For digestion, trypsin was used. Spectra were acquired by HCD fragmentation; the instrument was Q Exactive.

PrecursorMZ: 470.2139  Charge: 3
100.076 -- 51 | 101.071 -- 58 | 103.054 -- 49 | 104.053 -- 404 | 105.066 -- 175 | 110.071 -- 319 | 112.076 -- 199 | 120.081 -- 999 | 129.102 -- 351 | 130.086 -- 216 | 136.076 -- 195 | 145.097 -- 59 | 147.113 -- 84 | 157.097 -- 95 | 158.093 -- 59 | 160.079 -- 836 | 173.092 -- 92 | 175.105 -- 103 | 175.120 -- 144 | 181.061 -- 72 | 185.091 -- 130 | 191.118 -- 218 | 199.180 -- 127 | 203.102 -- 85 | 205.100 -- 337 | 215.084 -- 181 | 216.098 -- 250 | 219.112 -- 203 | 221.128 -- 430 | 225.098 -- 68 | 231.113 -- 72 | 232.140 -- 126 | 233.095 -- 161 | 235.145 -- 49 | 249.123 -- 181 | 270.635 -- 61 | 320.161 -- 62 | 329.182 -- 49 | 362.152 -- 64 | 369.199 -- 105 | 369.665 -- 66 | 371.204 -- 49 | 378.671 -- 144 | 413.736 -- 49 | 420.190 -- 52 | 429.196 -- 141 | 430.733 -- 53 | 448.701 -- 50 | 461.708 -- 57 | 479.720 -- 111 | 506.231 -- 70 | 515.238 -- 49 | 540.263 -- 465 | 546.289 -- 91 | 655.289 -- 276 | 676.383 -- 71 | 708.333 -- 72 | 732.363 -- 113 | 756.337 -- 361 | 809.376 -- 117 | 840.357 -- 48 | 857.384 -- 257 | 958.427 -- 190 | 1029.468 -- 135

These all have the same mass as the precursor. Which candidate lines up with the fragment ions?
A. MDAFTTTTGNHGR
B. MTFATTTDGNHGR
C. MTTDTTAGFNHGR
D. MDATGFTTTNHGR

MTFATTTDGNHGR, choice B.

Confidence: 99%
Interpreted peaks: {"104.053": "imm(M)", "110.071": "imm(H)", "120.081": "imm(F)", "145.097": "internal AT-CO", "158.093": "y(1)-NH3", "173.092": "internal AT", "175.120": "y(1)", "185.091": "internal TT-H2O", "191.118": "internal FA-CO", "203.102": "internal TT", "205.100": "a(2)", "215.084": "b(2)-H2O", "219.112": "internal FA", "221.128": "internal TF-CO", "231.113": "internal TF-H2O", "232.140": "y(2)", "233.095": "b(2)", "249.123": "internal TF", "270.635": "y(5) 2+", "320.161": "internal TFA", "362.152": "b(3)-H2O", "369.199": "y(3)", "369.665": "y(7)-H2O 2+", "378.671": "y(7) 2+", "420.190": "y(8)-H2O 2+", "429.196": "y(8) 2+", "479.720": "y(9) 2+", "506.231": "y(10)-H2O 2+", "515.238": "y(10) 2+", "540.263": "y(5)", "655.289": "y(6)", "756.337": "y(7)", "840.357": "y(8)-NH3", "857.384": "y(8)", "958.427": "y(9)", "1029.468": "y(10)"}